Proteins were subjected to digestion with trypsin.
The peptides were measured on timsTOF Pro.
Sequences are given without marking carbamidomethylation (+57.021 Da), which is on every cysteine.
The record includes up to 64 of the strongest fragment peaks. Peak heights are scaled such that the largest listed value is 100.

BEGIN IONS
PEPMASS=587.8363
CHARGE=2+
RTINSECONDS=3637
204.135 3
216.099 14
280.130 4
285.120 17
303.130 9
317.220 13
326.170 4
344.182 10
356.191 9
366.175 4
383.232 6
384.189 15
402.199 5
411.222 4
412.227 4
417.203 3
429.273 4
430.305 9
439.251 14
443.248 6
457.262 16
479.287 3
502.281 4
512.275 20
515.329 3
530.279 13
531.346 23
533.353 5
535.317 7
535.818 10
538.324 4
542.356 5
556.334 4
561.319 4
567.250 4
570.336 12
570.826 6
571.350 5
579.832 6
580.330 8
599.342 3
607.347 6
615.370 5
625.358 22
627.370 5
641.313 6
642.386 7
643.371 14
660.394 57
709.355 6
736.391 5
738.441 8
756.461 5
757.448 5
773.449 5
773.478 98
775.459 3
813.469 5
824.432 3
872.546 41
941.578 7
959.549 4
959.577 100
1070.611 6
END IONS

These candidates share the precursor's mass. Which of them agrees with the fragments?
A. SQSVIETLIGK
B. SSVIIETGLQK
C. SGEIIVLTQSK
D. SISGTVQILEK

A
Matches among the b and y ions: 11 for A, 0 for B, 2 for C and 0 for D.

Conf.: high
Peaks accounted for:
- 204.135: y2
- 216.099: b2
- 285.120: b3-H2O
- 303.130: b3
- 317.220: y3
- 326.170: internal IET-H2O
- 344.182: internal IET
- 384.189: b4-H2O
- 402.199: b4
- 430.305: y4
- 443.248: internal VIET
- 531.346: y5
- 535.317: y10-H2O^2
- 535.818: y10-H2O^2 M+1
- 642.386: y6-H2O
- 643.371: y6-NH3
- 660.394: y6
- 773.478: y7
- 872.546: y8
- 941.578: y9-H2O
- 959.577: y9
- 1070.611: y10-NH3